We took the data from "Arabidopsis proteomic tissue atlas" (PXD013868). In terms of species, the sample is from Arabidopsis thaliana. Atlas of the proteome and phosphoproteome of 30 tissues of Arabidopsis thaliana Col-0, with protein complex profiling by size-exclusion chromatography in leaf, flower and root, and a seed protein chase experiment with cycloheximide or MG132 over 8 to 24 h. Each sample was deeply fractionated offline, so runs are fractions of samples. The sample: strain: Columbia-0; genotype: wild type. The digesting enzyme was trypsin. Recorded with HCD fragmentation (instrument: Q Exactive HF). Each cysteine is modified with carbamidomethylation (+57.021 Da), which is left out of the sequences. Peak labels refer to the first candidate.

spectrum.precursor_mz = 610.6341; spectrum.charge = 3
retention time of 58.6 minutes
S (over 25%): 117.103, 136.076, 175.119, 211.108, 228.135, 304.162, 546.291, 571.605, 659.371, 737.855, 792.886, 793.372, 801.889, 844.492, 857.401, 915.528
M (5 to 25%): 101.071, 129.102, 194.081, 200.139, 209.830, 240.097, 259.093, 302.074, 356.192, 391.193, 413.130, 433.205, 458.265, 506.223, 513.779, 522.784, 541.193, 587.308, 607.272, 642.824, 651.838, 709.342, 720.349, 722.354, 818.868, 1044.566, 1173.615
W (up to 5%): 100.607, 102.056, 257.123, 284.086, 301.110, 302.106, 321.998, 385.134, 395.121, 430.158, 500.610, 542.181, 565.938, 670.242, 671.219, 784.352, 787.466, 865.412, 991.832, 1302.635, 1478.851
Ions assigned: imm(Q) (101.071) | imm(E) (102.056) | y1 (175.119) | a2 (200.139) | b2-NH3 (211.108) | b2 (228.135) | int. QQ (257.123) | int. EE (259.093) | y2 (304.162) | b3 (356.192) | int. QGDE (430.158) | y3 (433.205) | y8++ (458.265) | y9-H2O++ (513.779) | y9++ (522.784) | y4 (546.291) | y10++ (587.308) | y11-H2O++ (642.824) | y11++ (651.838) | y5 (659.371) | y12++ (709.342) | y13++ (737.855) | y6 (787.466) | y14-H2O++ (792.886) | y14-NH3++ (793.372) | y14++ (801.889) | y7 (844.492) | y15-NH3++ (857.401) | y8 (915.528) | y9 (1044.566) | y10 (1173.615) | y11 (1302.635)
Potential peptides:
* VQQGDEEEAGKLLEER [very strong]
Formula: C75H124N22O31
Matched intensity: 72%
Bond coverage: 14 of 15
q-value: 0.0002
Protein match: Probable sugar phosphate/phosphate translocator At4g32390 (At4g32390, Q9SUV2)
Location: 322-337
Taxon: Arabidopsis thaliana
Neutral mass: 1828.880 Da